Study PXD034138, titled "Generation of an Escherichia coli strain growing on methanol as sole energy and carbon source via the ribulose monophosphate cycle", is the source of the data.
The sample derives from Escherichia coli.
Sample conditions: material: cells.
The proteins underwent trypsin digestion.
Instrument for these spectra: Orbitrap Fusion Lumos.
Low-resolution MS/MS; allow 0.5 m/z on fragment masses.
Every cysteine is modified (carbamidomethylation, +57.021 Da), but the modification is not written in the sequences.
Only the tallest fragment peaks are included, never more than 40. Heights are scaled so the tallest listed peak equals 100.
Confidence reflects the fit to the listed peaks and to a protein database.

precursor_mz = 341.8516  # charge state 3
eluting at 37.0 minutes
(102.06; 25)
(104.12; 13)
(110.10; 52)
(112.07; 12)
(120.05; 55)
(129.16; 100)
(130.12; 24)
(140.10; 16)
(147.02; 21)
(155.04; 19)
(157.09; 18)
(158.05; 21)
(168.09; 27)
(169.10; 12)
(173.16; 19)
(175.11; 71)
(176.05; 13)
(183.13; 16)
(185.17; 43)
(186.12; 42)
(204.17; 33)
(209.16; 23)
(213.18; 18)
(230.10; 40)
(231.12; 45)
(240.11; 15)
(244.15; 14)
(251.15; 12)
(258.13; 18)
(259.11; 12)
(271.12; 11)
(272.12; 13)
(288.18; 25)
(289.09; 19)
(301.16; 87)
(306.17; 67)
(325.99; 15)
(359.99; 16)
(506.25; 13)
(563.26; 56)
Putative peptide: QFGKGSIMR [high]
Mods: none | Precursor error: -0.2 ppm | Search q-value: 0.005 | From protein: Protein RecA (recA, P0A7G8)
Peak labels: 104.12 = immonium M, 120.05 = immonium F, 157.09 = y1-H2O, 175.11 = y1, 231.12 = b4++, 258.13 = b2-H2O, 288.18 = y2-H2O, 306.17 = y2, 359.99 = b7++, 506.25 = y4, 563.26 = y5